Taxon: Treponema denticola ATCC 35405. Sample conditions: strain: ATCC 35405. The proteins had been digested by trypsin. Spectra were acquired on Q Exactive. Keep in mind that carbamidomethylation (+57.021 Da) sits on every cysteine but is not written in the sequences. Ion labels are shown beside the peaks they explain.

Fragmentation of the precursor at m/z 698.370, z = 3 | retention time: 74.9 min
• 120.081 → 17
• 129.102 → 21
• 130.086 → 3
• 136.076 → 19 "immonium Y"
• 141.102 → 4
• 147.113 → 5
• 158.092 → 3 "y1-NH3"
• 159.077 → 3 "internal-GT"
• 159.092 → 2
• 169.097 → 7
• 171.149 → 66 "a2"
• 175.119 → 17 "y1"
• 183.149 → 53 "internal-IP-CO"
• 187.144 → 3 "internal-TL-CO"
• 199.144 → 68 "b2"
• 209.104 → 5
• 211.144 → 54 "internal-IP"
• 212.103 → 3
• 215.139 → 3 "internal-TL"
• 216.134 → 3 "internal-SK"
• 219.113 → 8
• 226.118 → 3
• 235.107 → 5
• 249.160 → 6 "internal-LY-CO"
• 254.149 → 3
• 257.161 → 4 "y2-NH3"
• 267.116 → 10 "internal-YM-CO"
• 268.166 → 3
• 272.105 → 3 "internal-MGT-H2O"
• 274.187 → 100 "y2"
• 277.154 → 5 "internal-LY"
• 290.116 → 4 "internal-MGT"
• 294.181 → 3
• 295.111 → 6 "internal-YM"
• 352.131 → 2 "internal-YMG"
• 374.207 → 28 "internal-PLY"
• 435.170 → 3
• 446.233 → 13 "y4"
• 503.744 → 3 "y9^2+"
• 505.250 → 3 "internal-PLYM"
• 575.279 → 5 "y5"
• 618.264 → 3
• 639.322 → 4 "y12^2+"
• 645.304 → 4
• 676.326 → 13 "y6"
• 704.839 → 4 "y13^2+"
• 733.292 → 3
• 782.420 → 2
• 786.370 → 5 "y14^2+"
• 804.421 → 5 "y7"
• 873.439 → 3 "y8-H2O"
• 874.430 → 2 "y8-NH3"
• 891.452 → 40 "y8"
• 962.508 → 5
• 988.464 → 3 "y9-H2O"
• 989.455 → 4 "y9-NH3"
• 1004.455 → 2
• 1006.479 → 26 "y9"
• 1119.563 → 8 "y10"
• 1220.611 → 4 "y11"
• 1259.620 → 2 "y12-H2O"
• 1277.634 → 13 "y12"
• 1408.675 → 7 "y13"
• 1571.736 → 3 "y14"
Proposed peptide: VVIPLYMGTLN[Deamidated]SKTEGDVR (firm, 99%)
Cleavages seen: 14 of 18 | Species: Treponema denticola | Precursor neutral mass: 2092.088 Da